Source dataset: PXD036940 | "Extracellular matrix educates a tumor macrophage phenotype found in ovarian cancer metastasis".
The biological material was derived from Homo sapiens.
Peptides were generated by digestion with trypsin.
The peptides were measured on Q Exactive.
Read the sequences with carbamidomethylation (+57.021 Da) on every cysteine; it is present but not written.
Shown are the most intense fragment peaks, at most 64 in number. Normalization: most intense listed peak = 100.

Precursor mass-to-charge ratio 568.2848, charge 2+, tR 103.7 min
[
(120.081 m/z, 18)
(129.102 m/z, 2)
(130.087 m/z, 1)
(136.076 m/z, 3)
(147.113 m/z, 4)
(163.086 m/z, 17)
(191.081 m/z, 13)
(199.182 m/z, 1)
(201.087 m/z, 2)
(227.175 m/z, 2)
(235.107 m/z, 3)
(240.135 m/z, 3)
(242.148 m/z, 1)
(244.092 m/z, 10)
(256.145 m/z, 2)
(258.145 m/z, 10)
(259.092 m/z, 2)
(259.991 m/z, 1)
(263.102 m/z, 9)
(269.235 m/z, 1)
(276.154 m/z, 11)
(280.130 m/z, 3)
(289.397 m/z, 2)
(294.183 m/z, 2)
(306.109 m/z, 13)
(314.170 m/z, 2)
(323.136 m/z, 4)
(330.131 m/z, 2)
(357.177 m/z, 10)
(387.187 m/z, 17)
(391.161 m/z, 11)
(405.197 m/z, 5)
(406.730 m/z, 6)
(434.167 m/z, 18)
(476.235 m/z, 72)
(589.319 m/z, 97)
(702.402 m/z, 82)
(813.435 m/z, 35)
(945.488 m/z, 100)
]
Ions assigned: y1 +K = 147.11; y2 +E = 276.15; y3 +E = 405.20; y4 +A = 476.24; y5 +L = 589.32; y6 +L = 702.40; y8 +DQ = 945.49; b1 +(carb)-F = 191.08; b2 +D = 306.11; b3 +Q = 434.17; y1-18 = 129.10; y1-17 = 130.09; y2-18 = 258.15; y3-18 = 387.19; y7-17 = 813.44; y7-18^2 = 406.73; a1 = 163.09; internal-LL-28 = 199.18; internal-AE = 201.09; internal-LL = 227.18; internal-QL = 242.15; internal-DQ = 244.09; internal-EE = 259.09; internal-LAE = 314.17; internal-AEE = 330.13; internal-DQL = 357.18; immonium F = 120.08
Call: (carb)-FDQLLAEEK (prob. 0.85)
Monoisotopic mass: 1134.5557 Da
Backbone bonds with an ion: 8 of 8
Measured neutral mass: 1134.555 Da